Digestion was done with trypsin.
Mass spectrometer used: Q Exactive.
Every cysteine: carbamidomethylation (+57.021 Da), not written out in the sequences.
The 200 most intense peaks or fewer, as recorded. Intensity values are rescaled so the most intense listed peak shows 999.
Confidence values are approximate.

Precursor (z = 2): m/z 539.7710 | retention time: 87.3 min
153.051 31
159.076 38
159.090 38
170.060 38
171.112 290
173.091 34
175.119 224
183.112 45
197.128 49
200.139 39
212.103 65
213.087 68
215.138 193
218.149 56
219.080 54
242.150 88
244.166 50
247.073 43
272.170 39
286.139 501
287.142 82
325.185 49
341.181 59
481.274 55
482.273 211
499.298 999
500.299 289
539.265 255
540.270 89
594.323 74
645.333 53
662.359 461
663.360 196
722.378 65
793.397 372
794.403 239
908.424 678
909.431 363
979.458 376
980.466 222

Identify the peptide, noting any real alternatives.
VADMYPNLR
Confidence: high

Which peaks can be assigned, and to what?
499.30: y4
908.42: y7
286.14: b3
662.36: y5
979.46: y8
793.40: y6
909.43: y7 isotope
171.11: b2
500.30: y4 isotope
794.40: y6 isotope
175.12: y1
980.47: y8 isotope
482.27: y4-NH3
663.36: y5 isotope
287.14: b3 isotope
212.10: PN internal
219.08: DM-CO internal
645.33: y5-NH3
325.19: PNL internal
247.07: DM internal

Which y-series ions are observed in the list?
y1, y4, y5, y6, y7 and y8.